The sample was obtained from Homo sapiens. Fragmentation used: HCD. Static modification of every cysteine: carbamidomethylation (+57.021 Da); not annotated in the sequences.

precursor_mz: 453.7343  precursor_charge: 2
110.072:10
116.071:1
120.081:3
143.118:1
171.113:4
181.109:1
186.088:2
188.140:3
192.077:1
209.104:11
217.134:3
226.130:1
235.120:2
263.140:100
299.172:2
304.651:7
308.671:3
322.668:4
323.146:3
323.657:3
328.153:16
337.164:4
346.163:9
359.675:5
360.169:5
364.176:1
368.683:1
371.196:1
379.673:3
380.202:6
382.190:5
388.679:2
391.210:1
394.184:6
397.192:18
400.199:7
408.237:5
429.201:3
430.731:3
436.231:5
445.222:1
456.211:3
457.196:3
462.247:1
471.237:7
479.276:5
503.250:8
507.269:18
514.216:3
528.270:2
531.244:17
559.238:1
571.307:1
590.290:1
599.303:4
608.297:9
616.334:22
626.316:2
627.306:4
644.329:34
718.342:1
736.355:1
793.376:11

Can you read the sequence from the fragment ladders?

For the precursor at m/z 453.7343 in charge state 2+, the neutral mass is 905.454 Da.

y series, read from the C-terminus, starting from water plus a proton (19.018):
y2 263.140: +244.122 = a gap that fits F + P, or L/I + M (order open)
y3 400.199: +137.059 = H
y4 471.237: +71.038 = A
y5 608.297: +137.060 = H
y6 736.355: +128.058 = Q
y7 793.376: +57.021 = G
Last y ion to MH+: 113.09 = L/I

Reading the b ions from the N-terminus, with a proton (1.007) as the start:
b2 171.113: +170.106 = a gap that fits A + V, or G + L/I (order open)
b3 299.172: +128.059 = Q
b4 436.231: +137.059 = H
b5 507.269: +71.038 = A
b6 644.329: +137.060 = H
Going from the last b ion to the whole peptide (MH+ minus water): 244.12 = a gap that fits F + P, or L/I + M (order open)

Result: LGQHAH[244.122], incomplete where a mass is shown. L stands for leucine or isoleucine, which have the same mass.

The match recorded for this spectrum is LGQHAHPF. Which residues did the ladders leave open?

PF accounts for the 244.122 gap (calc. 244.121).
Peptide mass: 905.451 Da (calculated).

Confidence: 0.99
Fragment annotation:
- y2, 263.14
- y3, 400.20
- y4, 471.24
- y5, 608.30
- y5²⁺, 304.65
- y6, 736.36
- y6²⁺, 368.68
- y7, 793.38
- y7²⁺, 397.19
- b2, 171.11
- b3, 299.17
- b4, 436.23
- b5, 507.27
- b6, 644.33
- b6²⁺, 322.67
- b7²⁺, 371.20
- y3-H2O, 382.19
- y6-NH3²⁺, 360.17
- y7-NH3²⁺, 388.68
- b6-H2O, 626.32
- b6-NH3, 627.31
- a2, 143.12
- a4, 408.24
- a5, 479.28
- a6, 616.33
- precursor-NH3²⁺, 445.22
- internal-HA-CO, 181.11
- internal-GQ, 186.09
- internal-HA, 209.10
- internal-HP, 235.12
- internal-GQH, 323.15
- internal-QHA, 337.16
- internal-HAH, 346.16
- internal-GQHA, 394.18
- immonium H, 110.07
- immonium F, 120.08